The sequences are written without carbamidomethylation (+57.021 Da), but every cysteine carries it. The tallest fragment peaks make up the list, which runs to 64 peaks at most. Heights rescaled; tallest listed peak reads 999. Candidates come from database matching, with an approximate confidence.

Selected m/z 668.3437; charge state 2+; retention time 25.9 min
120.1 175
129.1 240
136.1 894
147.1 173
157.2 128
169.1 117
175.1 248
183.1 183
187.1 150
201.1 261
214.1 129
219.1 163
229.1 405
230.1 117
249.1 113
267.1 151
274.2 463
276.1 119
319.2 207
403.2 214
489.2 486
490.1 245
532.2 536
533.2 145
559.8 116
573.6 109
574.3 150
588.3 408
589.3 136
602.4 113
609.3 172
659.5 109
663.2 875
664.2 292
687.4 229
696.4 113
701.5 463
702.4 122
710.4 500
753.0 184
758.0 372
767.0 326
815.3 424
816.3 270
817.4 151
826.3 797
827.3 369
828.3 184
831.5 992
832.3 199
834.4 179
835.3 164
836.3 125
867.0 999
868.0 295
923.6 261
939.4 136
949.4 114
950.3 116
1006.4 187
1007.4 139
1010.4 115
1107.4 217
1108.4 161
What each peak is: [(147.1, "y1+ +K"), (319.2, "y3+ +GD"), (489.2, "y5+ +GI"), (588.3, "y6+ +V"), (687.4, "y7+ +V"), (834.4, "y8+ +F"), (949.4, "y9+ +D"), (1006.4, "y10+ +G"), (1107.4, "y11+ +T"), (229.1, "b2+ +ID"), (129.1, "y1-H2O+"), (201.1, "a2+"), (659.5, "precursor-H2O++"), (120.1, "imm(F)"), (589.3, "y6+ isotope"), (1007.4, "y10+ isotope"), (1108.4, "y11+ isotope")]
Shortlist:
#1 IDTGDFVVGIGDK	high, 99%
Modified residues: none
Molecular formula: C59H94N14O21
Intensity explained: 22%
Protein: Hat-trick, isoform D (htk, Q9VWP5)

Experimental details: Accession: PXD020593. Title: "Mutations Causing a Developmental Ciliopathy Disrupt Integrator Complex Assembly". The study covers Drosophila melanogaster and Homo sapiens. Sample details: strain: S2. The peptides result from digestion with trypsin. The instrument in this experiment was Orbitrap Fusion. Fragments were measured at unit resolution, so match them within 0.5 m/z.